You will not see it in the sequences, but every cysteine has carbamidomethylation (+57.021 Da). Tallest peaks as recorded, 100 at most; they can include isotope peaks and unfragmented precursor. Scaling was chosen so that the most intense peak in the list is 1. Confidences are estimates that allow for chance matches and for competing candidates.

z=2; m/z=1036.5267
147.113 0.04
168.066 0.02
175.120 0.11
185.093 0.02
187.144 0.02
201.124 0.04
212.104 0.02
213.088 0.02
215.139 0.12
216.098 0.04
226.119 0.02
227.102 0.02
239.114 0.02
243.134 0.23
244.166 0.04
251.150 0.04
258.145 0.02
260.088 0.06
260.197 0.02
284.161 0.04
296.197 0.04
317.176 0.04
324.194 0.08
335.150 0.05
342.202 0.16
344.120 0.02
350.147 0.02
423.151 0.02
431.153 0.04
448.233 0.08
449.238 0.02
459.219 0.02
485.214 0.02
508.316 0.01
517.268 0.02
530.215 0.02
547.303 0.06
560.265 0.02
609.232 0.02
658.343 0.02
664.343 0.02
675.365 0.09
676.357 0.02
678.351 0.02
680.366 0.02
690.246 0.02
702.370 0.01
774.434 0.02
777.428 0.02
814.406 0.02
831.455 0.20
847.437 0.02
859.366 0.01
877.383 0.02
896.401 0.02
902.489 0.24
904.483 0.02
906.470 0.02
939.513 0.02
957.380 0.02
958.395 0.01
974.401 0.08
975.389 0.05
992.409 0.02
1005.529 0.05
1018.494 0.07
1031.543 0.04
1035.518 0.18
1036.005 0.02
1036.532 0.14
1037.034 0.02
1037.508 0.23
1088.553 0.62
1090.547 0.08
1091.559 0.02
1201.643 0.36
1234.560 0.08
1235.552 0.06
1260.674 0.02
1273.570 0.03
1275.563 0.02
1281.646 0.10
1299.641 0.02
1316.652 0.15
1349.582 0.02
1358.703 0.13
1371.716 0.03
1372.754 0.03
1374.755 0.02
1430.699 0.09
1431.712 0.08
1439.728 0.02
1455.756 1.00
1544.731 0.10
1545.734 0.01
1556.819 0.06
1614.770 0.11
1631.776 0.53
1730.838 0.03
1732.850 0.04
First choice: ELVVSNNDIGEAGVQVLCR (prob. 0.99)
Mods: only the fixed ones
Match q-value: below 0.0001
Measured neutral mass: 2071.039 Da
Order not fixed by the main ion series: E1-L2
Ion assignments:
m/z 1088.553: y10
m/z 1631.776: y15
m/z 1201.643: y11
m/z 902.489: y8
m/z 243.134: b2
m/z 831.455: y7
m/z 342.202: b3
m/z 1316.652: y12
m/z 1036.532: parent++
m/z 215.139: a2
m/z 175.120: y1
m/z 1614.770: y15-NH3
m/z 1544.731: y14
m/z 675.365: y5
m/z 1430.699: y13
m/z 1431.712: y13 13C
m/z 448.233: y3
m/z 324.194: b3-H2O
m/z 547.303: y4
m/z 335.150: y2
m/z 1031.543: y9
m/z 431.153: int(SNND)
m/z 1730.838: y16
m/z 906.470: y17-H2O++
m/z 1299.641: y12-NH3
m/z 344.120: int(NND)
m/z 1037.034: parent++ 13C
m/z 449.238: y3 13C
m/z 774.434: y6
m/z 658.343: y5-NH3
m/z 1545.734: y14 13C
Probable co-eluting peptide: LSTSQTPPQQVELFNLDR (2+), giving b2 201.124, y5 664.343, y6 777.428, y11 1358.703, y12 1455.756

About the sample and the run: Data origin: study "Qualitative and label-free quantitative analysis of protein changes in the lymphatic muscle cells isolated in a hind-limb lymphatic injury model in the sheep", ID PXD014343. The sample was taken from Ovis aries. Recorded for this sample: material: primary lymphatic muscle cells (cultured); medium: DMEM high glucose with 10% fetal bovine serum; pooling: cells pooled from three sheep by leg of origin. Proteins were subjected to digestion with trypsin. The mass spectrometer used for acquisition was Q Exactive.